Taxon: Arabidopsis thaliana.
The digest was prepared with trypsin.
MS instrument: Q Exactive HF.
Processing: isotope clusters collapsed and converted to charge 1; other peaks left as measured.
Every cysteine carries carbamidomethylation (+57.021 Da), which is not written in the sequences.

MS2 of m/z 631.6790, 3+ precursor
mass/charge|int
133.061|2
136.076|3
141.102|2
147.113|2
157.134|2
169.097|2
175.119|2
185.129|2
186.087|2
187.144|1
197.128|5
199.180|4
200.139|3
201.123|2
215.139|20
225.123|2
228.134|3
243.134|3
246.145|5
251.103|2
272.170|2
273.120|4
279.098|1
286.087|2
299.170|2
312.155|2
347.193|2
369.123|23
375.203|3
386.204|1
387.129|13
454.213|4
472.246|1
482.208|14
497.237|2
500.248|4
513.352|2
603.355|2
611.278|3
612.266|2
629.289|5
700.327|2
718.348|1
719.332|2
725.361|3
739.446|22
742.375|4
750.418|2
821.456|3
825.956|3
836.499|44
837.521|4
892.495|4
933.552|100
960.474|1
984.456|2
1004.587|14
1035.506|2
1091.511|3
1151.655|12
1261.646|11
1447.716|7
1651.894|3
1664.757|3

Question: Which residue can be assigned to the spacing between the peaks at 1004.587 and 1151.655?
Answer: A difference of 147.068 is observed; it matches phenylalanine (F), residue mass 147.068.

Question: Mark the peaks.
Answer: 175.119 = y1 +R; 272.170 = y2 +P; 513.352 = y4 +IK; 739.446 = y6 +PE; 836.499 = y7 +P; 933.552 = y8 +P; 1004.587 = y9 +A; 1151.655 = y10 +F; 825.956 = y15^2+; 243.134 = b2 +EI; 629.289 = b6; 742.375 = b7 +I; 960.474 = b9 +FA; 225.123 = b2-H2O; 312.155 = b3-H2O; 497.237 = b5-H2O; 611.278 = b6-H2O; 612.266 = b6-NH3; 215.139 = a2; 141.102 = int AP-CO; 169.097 = int AP; 186.087 = int GQ; 200.139 = int NI-CO; 201.123 = int IS; 228.134 = int NI; 273.120 = int SGQ; 375.203 = int NIF; 386.204 = int ISGQ

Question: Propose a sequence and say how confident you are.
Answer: EISGQNIFAPPPEIKPR - confident, 99%

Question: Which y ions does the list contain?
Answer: y1, y2, y4, y6, y7, y8, y9, y10 and y15.